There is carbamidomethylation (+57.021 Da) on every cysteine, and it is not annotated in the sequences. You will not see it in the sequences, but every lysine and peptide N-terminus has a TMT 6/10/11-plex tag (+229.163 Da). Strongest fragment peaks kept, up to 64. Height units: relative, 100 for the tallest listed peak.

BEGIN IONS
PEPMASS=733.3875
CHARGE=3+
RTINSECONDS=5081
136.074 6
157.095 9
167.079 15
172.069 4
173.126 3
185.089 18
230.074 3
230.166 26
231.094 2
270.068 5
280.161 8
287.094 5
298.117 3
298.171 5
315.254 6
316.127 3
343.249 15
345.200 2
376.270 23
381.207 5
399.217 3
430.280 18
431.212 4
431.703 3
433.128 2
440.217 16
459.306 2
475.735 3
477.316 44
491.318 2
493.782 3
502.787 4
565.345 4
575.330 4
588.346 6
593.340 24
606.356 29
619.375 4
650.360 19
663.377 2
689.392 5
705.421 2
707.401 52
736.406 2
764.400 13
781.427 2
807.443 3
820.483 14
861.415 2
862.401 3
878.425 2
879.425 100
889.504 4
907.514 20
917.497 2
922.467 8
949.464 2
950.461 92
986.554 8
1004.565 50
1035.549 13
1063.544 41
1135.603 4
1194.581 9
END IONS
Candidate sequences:
1. ISYGNDALMPSLTETK	0.99
Mods: only the fixed ones; Calculated monoisotopic mass: 2197.1706 Da; Precursor mass error: -13.6 ppm; Explained intensity: 92%; Bond coverage: 15 of 15; From protein: Amyloid-beta precursor protein (App, P12023); Position in protein: 586-601; Residues whose order the peaks leave open: none
Fragment matches:
m/z 136.074: imm(Y)
m/z 157.095: PS-CO internal
m/z 167.079: PS-H2O internal
m/z 172.069: GN internal
m/z 185.089: PS internal
m/z 230.074: ND internal
m/z 230.166: cleaved tag
m/z 231.094: TE internal
m/z 280.161: PSL-H2O internal
m/z 287.094: GND internal
m/z 298.117: MPS-H2O internal
m/z 298.171: PSL internal
m/z 315.254: a1
m/z 316.127: MPS internal
m/z 343.249: b1
m/z 345.200: y4-H2O++
m/z 376.270: y1
m/z 399.217: PSLT internal
m/z 430.280: b2
m/z 459.306: y2-H2O
m/z 477.316: y2
m/z 493.782: y7-H2O++
m/z 502.787: y7++
m/z 565.345: a3
m/z 575.330: b3-H2O
m/z 588.346: y3-H2O
m/z 593.340: b3
m/z 606.356: y3
m/z 650.360: b4
m/z 689.392: y4-H2O
m/z 707.401: y4
m/z 736.406: a5
m/z 764.400: b5
m/z 820.483: y5
m/z 861.415: b6-H2O
m/z 862.401: b6-NH3
m/z 879.425: b6
m/z 889.504: y6-H2O
m/z 907.514: y6
m/z 922.467: a7
m/z 950.461: b7
m/z 986.554: y7-H2O
m/z 1004.565: y7
m/z 1035.549: a8
m/z 1063.544: b8
m/z 1135.603: y8
m/z 1194.581: b9

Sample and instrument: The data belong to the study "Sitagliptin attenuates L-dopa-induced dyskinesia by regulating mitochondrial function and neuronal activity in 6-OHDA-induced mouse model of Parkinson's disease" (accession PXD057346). Sample organism: Mus musculus. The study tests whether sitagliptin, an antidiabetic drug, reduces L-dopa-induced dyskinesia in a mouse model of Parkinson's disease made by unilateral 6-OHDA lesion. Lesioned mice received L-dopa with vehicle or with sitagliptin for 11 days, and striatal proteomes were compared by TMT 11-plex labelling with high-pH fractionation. The sample: run type: fraction series; material: striatum; mixed conditions: vehicle + L-dopa and sitagliptin + L-dopa; fraction: fraction 05. The digestion used trypsin. Spectra were recorded on Orbitrap Exploris 240 using HCD fragmentation.